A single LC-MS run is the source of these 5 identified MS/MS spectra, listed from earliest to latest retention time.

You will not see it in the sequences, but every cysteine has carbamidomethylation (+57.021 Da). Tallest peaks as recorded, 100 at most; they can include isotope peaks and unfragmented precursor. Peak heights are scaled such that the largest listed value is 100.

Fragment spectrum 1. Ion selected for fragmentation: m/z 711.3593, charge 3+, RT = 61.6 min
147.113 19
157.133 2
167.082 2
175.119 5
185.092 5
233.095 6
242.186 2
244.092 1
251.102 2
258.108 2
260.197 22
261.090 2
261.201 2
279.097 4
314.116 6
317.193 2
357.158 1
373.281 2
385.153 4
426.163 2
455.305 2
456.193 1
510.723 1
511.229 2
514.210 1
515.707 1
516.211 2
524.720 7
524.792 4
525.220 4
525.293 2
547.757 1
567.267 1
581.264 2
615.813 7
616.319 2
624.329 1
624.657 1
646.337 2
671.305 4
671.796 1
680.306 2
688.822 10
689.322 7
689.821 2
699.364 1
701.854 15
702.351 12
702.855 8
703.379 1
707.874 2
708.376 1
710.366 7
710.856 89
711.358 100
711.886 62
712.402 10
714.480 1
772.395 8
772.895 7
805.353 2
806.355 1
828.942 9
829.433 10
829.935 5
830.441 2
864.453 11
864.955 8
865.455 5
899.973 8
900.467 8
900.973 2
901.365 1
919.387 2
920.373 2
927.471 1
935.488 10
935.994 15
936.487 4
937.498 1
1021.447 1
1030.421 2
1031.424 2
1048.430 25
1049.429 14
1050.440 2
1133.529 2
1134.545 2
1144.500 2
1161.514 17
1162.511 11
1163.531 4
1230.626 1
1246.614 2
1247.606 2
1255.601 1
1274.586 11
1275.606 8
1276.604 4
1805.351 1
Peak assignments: 935.994 [y17^2+ isotope] | 864.453 [y15^2+] | 935.488 [y17^2+] | 828.942 [y14^2+] | 772.395 [y13^2+] | 900.467 [y16^2+ isotope] | 864.955 [y15^2+ isotope] | 899.973 [y16^2+] | 772.895 [y13^2+ isotope] | 314.116 [b3-18] | 233.095 [a2] | 865.455 [y15^2+ 2nd isotope] | 175.119 [y1] | 936.487 [y17^2+ 2nd isotope] | 385.153 [b4-18] | 317.193 [y3] | 707.874 [y12^2+] | 900.973 [y16^2+ 2nd isotope] | 261.090 [b2] | 258.108 [DAA internal] | 708.376 [y12^2+ isotope] | 456.193 [b5-18] | 699.364 [y12-17^2+]
Putative peptide: EMAAALEQVRVENEKDAAR isolated at M+2 (confidence 0.90)
Mods: none | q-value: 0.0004

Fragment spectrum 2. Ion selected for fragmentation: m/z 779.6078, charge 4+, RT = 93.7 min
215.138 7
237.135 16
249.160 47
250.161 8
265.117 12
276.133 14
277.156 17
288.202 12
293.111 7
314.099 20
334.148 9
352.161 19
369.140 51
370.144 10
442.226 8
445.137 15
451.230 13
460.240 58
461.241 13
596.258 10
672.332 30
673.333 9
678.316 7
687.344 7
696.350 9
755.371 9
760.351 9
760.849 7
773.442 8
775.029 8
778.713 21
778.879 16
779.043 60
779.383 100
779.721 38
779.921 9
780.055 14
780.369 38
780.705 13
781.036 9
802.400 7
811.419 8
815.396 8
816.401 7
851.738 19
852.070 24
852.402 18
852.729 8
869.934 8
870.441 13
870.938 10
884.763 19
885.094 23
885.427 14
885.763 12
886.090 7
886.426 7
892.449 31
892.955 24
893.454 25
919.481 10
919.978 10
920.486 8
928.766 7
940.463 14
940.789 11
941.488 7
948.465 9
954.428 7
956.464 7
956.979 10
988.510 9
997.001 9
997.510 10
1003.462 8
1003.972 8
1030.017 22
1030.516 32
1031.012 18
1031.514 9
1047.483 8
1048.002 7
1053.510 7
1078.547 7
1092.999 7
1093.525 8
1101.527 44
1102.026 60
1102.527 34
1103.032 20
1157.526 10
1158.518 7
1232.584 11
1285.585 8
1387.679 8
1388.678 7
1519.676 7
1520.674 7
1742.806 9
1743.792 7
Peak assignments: 1102.026 [y18^2+ isotope] | 460.240 [y4] | 1101.527 [y18^2+] | 1102.527 [y18^2+ 2nd isotope] | 852.070 [y21^3+ isotope] | 885.094 [y22^3+ isotope] | 1103.032 [y18^2+ 3rd isotope] | 314.099 [b3-18] | 352.161 [DVH internal] | 884.763 [y22^3+] | 851.738 [y21^3+] | 852.402 [y21^3+ 2nd isotope] | 445.137 [b4-18] | 885.427 [y22^3+ 2nd isotope] | 451.230 [VDVH internal] | 461.241 [y4 isotope] | 885.763 [y22^3+ 3rd isotope] | 1157.526 [y9] | 760.351 [y12^2+] | 442.226 [y4-18] | 1003.462 [y16^2+] | 1003.972 [y16^2+ isotope] | 1285.585 [y10] | 760.849 [y12^2+ isotope] | 1092.999 [y18-17^2+] | 1519.676 [y12] | 1520.674 [y12 isotope]
Putative peptide: ESDMVDVHPVVCLNPHQFYCQVPSEK isolated at M+1 (confidence 0.99)
Mods: only the fixed ones | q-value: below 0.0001

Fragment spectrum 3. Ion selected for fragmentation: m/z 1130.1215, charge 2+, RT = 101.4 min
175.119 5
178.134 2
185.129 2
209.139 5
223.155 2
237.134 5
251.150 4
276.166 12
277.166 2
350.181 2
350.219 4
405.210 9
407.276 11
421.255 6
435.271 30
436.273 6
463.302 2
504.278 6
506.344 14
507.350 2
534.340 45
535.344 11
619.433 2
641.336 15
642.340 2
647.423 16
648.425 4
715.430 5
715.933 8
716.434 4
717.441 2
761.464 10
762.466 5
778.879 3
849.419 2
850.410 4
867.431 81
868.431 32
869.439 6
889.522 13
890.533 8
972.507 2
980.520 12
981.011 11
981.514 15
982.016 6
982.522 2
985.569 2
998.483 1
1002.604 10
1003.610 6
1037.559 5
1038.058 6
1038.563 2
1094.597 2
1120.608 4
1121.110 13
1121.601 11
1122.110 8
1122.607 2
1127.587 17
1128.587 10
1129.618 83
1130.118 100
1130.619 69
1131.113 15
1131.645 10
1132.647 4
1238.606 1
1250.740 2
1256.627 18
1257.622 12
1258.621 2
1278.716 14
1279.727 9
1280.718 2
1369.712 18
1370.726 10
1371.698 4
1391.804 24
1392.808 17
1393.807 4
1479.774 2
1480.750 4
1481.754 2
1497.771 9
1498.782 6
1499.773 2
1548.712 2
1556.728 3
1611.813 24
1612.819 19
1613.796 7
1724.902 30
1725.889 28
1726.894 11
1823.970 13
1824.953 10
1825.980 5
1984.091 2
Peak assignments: 1130.118 [precursor^2+ isotope] | 1129.618 [precursor^2+] | 867.431 [y7] | 1130.619 [precursor^2+ 2nd isotope] | 534.340 [b5] | 868.431 [y7 isotope] | 1724.902 [y14] | 435.271 [b4] | 1611.813 [y13] | 1391.804 [b12] | 1612.819 [y13 isotope] | 1369.712 [y11] | 1256.627 [y10] | 1392.808 [b12 isotope] | 1127.587 [y9] | 647.423 [b6] | 641.336 [y5] | 1131.113 [precursor^2+ 3rd isotope] | 1278.716 [b11] | 506.344 [a5] | 1823.970 [y15] | 889.522 [b8] | 1121.110 [precursor-17^2+] | 980.520 [y8] | 1257.622 [y10 isotope] | 276.166 [y2] | 407.276 [a4] | 535.344 [b5 isotope] | 1128.587 [y9 isotope] | 1370.726 [y11 isotope] | 1002.604 [b9] | 761.464 [b7] | 1497.771 [y12] | 405.210 [y3] | 1279.727 [b11 isotope] | 890.533 [b8 isotope] | 869.439 [y7 2nd isotope] | 436.273 [b4 isotope] | 421.255 [ALHV internal] | 504.278 [y4] | 1498.782 [y12 isotope] | 1003.610 [b9 isotope] | 1038.058 [y17^2+ isotope] | 237.134 [HV internal] | 175.119 [y1] | 209.139 [HV-28 internal] | 1037.559 [y17^2+] | 762.466 [b7 isotope] | 648.425 [b6 isotope] | 1120.608 [precursor-18^2+] | 1393.807 [b12 2nd isotope] | 350.219 [LHV internal] | 850.410 [y7-17] | 251.150 [LH internal] | 1480.750 [y12-17] | 223.155 [LH-28 internal] | 619.433 [a6] | 507.350 [a5 isotope] | 1038.563 [y17^2+ 2nd isotope] | 972.507 [y16-17^2+] | 1479.774 [y12-18] | 277.166 [y2 isotope] | 642.340 [y5 isotope] | 1481.754 [y12-17 isotope] | 1258.621 [y10 2nd isotope] | 849.419 [y7-18] | 463.302 [LHVL internal] | 185.129 [b2] | 1238.606 [y10-18]
Putative peptide: LALHVLNQLEFIPEHVETR isolated at M+1 (confidence 0.99)
Mods: none | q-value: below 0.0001

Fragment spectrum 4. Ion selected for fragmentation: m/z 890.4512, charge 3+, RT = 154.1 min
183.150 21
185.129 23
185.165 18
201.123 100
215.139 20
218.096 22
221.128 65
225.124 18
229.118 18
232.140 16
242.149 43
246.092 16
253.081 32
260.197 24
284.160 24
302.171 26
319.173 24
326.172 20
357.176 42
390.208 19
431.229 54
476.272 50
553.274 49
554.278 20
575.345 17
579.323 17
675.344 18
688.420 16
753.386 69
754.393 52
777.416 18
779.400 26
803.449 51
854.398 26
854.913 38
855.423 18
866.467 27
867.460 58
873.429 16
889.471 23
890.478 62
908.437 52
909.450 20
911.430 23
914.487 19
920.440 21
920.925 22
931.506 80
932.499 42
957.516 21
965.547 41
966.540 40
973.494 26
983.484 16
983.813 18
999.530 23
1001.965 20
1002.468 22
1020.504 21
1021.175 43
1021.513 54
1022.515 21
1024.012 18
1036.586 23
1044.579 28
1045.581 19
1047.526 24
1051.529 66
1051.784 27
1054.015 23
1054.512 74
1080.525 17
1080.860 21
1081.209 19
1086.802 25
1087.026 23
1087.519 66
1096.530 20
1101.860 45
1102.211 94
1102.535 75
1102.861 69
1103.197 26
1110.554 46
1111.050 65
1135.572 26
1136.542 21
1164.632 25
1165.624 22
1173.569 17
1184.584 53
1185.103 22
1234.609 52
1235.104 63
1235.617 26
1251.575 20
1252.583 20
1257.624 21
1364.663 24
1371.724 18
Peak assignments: 201.123 [b2] | 1054.512 [y18^2+ isotope] | 1111.050 [y19^2+ isotope] | 1235.104 [y21^2+ isotope] | 431.229 [b4-18] | 908.437 [y8] | 1234.609 [y21^2+] | 1110.554 [y19^2+] | 302.171 [b3] | 779.400 [y7] | 284.160 [b3-18] | 260.197 [y2] | 1364.663 [y12] | 1047.526 [b9] | 1054.015 [y18^2+] | 1136.542 [y10] | 1252.583 [y11 isotope] | 1251.575 [y11] | 390.208 [y7^2+] | 1080.525 [b19-17^2+] | 579.323 [y5]
Putative peptide: SLTFLDEIQEKIDDIEAESMTIK isolated at M+1 (confidence 0.99)
Mods: none | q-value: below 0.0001

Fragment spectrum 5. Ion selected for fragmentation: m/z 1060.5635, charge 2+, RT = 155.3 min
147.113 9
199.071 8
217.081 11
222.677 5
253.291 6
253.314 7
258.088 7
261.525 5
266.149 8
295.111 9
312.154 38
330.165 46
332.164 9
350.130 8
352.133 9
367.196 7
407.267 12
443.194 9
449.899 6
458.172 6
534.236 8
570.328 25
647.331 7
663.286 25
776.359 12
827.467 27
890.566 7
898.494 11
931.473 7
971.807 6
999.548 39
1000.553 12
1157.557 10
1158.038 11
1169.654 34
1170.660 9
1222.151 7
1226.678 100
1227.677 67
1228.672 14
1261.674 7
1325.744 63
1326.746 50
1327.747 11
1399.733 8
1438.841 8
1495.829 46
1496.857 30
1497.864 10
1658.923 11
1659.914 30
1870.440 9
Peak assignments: 1226.678 [y12] | 1227.677 [y12 isotope] | 1325.744 [y13] | 1326.746 [y13 isotope] | 330.165 [b3] | 1495.829 [y15] | 999.548 [y9] | 312.154 [b3-18] | 1169.654 [y11] | 1659.914 [y16 isotope] | 827.467 [y7] | 663.286 [b6-18] | 570.328 [y4] | 1228.672 [y12 2nd isotope] | 1000.553 [y9 isotope] | 407.267 [y3] | 776.359 [b7-18] | 217.081 [b2] | 1327.747 [y13 2nd isotope] | 898.494 [y8] | 1658.923 [y16] | 352.133 [MYG internal] | 295.111 [MY internal] | 443.194 [b4-18] | 332.164 [SLM internal] | 1170.660 [y11 isotope] | 147.113 [y1] | 199.071 [b2-18] | 1438.841 [y14]
Putative peptide: ESLMYGIVGGLTAGSLYFLK isolated at M+1 (confidence 0.99)
Mods: none | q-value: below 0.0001

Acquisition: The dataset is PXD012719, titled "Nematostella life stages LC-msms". Organism of origin: Nematostella vectensis. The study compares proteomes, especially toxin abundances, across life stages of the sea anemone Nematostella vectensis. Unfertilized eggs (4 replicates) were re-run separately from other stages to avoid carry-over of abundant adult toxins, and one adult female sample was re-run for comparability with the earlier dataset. Proteins were digested with trypsin. Spectra from Q Exactive, fragmentation method HCD.